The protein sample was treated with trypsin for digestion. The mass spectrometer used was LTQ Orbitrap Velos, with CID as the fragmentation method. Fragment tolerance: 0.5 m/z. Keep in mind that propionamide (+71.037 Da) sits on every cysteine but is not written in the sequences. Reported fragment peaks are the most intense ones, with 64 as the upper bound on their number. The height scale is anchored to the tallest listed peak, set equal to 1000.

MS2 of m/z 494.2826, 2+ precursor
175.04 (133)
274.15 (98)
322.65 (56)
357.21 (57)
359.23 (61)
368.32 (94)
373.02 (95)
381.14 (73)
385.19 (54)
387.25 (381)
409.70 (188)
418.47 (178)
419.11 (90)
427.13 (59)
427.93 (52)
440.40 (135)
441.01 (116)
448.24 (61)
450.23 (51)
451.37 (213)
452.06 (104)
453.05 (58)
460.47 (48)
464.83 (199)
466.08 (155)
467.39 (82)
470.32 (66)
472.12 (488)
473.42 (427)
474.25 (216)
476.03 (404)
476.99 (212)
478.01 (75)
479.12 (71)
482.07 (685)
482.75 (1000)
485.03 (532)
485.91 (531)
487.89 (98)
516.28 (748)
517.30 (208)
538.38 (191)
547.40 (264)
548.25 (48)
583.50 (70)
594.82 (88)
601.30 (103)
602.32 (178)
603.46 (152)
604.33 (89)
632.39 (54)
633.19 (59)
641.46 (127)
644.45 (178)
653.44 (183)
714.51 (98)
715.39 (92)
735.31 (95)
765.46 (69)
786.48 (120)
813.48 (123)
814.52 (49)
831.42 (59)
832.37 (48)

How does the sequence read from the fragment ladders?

With a charge of 2+, the precursor at m/z 494.2826 amounts to 986.551 Da as a neutral molecule.

In the y series, reading runs from the C-terminus and begins at water plus a proton (19.018):
y1 175.04: +156.02 = R
y2 274.15: +99.11 = V
y3 387.25: +113.10 = L/I
y4 516.28: +129.03 = E
y ion 831.42: +315.14 = a mass that would fit E + W
MH+ exceeds the last y ion by 156.14, corresponding to R

b series, N-terminal end first, starting from the mass of a proton (1.007):
b ion 357.21: +356.20 = a gap that this step does not resolve
b ion 472.12: +114.91 = D
b ion 601.30: +129.18 = E
b ion 813.48: +212.18 = a mass that would fit D + P, or L/I + V
The gap from the last b ion to the whole peptide (MH+, less water) is 156.07, which corresponds to R

Joining the ladders at b 357.21 and y 831.42: 200.06 = a mass that would fit A + E, or L/I + S, or T + V

Partial sequence: R[gap 200.06]DELVR. L = Leu or Ile.

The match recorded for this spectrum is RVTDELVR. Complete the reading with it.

200.06: VT, 200.116 by calculation
Whole peptide: calculated 986.551 Da, measured 986.551.

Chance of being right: 99%
Explained peaks:
175.04,y_1
274.15,y_2
387.25,y_3
516.28,y_4
831.42,y_7
357.21,b_3
472.12,b_4
601.30,b_5
813.48,b_7
485.03,precursor-H2O^2
517.30,y_4 iso1